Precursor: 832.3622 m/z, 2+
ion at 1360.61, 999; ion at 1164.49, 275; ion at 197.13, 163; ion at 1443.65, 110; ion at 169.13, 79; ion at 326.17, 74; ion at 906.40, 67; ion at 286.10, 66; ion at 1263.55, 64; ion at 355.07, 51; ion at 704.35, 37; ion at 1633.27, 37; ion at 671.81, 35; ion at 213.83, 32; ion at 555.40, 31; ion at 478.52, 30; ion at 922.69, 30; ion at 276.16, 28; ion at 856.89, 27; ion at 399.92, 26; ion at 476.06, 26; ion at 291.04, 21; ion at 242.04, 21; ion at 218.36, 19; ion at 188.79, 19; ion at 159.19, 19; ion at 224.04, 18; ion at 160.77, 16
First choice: DSTPVEESN[Deamidated]GELEEK
Est. probability: 0.85
Next best: something unlisted (confidence 0.15)
Mods: deamidation on N9
Theoretical neutral mass: 1662.7108 Da
Error: -0.6 ppm
Explained intensity: 83%
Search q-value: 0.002
Species: Mus musculus
Neutral mass: 1662.710 Da
Stretches of unproven order: D1-T3, S8-N9, G10-E13, E14-K15
Interpreted peaks: PV-CO internal = 169.13 | PV internal = 197.13 | y2 = 276.16 | b3-H2O = 286.10 | PVE internal = 326.17 | y12-H2O++ = 671.81 | y6 = 704.35 | y8 = 906.40 | y10 = 1164.49 | y11 = 1263.55 | y12 = 1360.61 | y13-H2O = 1443.65

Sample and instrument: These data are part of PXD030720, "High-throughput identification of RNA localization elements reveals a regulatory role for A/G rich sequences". Taxon: Mus musculus. Desthiobiotinylated in vitro transcribed RNA probes on streptavidin beads incubated with differentiated CAD or N2a cell lysate; eluates TCA-precipitated, microwave-assisted trypsin digestion; nanoAcquity UPLC with Q Exactive, HCD; MaxQuant label-free. Experimental condition: material: RNA pull-down eluate from differentiated neuronal cell lysate; extract: desthiobiotinylated RNA affinity purification. The proteins were cleaved with trypsin. The instrument used was Q Exactive HF. Fragment m/z values are singly charged equivalents where a charge could be assigned, and as recorded otherwise.